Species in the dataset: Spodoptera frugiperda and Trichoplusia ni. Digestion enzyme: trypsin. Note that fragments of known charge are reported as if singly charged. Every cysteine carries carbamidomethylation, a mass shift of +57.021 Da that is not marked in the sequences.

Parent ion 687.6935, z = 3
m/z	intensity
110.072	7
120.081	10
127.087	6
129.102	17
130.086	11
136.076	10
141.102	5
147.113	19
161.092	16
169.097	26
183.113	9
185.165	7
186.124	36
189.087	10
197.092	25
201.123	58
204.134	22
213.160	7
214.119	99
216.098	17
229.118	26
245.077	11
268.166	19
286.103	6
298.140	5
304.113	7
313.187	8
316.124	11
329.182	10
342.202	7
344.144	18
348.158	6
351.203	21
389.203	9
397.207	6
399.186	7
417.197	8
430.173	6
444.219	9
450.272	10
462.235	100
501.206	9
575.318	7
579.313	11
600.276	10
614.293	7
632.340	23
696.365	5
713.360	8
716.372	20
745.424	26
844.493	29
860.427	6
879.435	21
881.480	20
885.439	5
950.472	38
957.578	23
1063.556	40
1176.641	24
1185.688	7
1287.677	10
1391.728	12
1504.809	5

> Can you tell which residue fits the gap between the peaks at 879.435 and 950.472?
Subtraction gives 71.037, which matches the residue mass of alanine (A) (71.037).

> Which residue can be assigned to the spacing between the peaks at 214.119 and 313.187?
The step is 99.068; valine (V) has residue mass 99.068 and matches it.

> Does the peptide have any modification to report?
Negative.

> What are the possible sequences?
VNVEDLSQLLAYHEVFGK
Certainty: high

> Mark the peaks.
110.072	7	H immonium
120.081	10	F immonium
127.087	6	unknown
129.102	17	y(1)-H2O
130.086	11	y(1)-NH3
136.076	10	Y immonium
141.102	5	unknown
147.113	19	y(1)
161.092	16	unknown
169.097	26	unknown
183.113	9	internal LS-H2O
185.165	7	unknown
186.124	36	a(2)
189.087	10	unknown
197.092	25	b(2)-NH3
201.123	58	internal LS
204.134	22	y(2)
213.160	7	unknown
214.119	99	b(2)
216.098	17	internal SQ
229.118	26	internal VE
245.077	11	internal ED
268.166	19	unknown
286.103	6	unknown
298.140	5	unknown
304.113	7	unknown
313.187	8	b(3)
316.124	11	unknown
329.182	10	internal LSQ
342.202	7	unknown
344.144	18	internal VED
348.158	6	unknown
351.203	21	y(3)
389.203	9	unknown
397.207	6	unknown
399.186	7	unknown
417.197	8	unknown
430.173	6	internal YHE
444.219	9	unknown
450.272	10	y(4)
462.235	100	unknown
501.206	9	internal AYHE
575.318	7	unknown
579.313	11	y(5)
600.276	10	unknown
614.293	7	unknown
632.340	23	unknown
696.365	5	y(12)^2
713.360	8	unknown
716.372	20	y(6)
745.424	26	unknown
844.493	29	unknown
860.427	6	unknown
879.435	21	y(7)
881.480	20	unknown
885.439	5	unknown
950.472	38	y(8)
957.578	23	unknown
1063.556	40	y(9)
1176.641	24	y(10)
1185.688	7	unknown
1287.677	10	y(11)-NH3
1391.728	12	y(12)
1504.809	5	y(13)

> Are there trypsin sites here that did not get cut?
It has none.

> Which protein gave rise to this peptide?
Zinc finger protein 28 isoform X1 (LOC118264085, A0A9R0E8D9, Spodoptera frugiperda), residues 386 to 403; number of other genes with the same peptide: 2.

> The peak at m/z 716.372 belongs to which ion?
m/z 716.372 = y(6); the last 6 residues (HEVFGK), charge 1+.